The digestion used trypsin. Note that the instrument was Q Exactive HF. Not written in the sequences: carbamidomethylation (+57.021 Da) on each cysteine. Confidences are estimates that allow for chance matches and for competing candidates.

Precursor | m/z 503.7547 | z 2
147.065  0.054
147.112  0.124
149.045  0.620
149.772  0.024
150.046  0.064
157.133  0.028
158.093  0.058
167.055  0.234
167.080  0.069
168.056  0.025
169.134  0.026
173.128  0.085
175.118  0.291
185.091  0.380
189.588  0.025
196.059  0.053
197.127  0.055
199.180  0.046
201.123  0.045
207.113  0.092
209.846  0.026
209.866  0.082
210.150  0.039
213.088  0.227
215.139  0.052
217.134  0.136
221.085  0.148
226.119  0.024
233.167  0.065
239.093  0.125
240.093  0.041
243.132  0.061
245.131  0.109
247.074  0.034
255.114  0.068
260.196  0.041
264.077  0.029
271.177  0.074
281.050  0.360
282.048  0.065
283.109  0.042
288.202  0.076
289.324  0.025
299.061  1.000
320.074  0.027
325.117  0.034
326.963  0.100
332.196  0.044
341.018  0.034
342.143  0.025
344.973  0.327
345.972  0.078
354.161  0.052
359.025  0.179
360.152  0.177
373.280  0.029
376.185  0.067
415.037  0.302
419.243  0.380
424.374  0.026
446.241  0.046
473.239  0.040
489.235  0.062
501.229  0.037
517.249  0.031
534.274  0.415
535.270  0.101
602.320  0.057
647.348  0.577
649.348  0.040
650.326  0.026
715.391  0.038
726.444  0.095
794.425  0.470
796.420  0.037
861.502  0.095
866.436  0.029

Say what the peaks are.
158.093 y1-NH3 | 175.118 y1 | 185.091 a2 | 213.088 b2 | 271.177 y2-NH3 | 288.202 y2 | 342.143 b3-H2O | 360.152 b3 | 376.185 internal FLD | 419.243 y3 | 446.241 y7^2 | 473.239 b4 | 517.249 y4-NH3 | 534.274 y4 | 647.348 y5 | 794.425 y6

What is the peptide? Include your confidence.
DPFLDMIR
Estimated probability: 0.99
Close rivals: none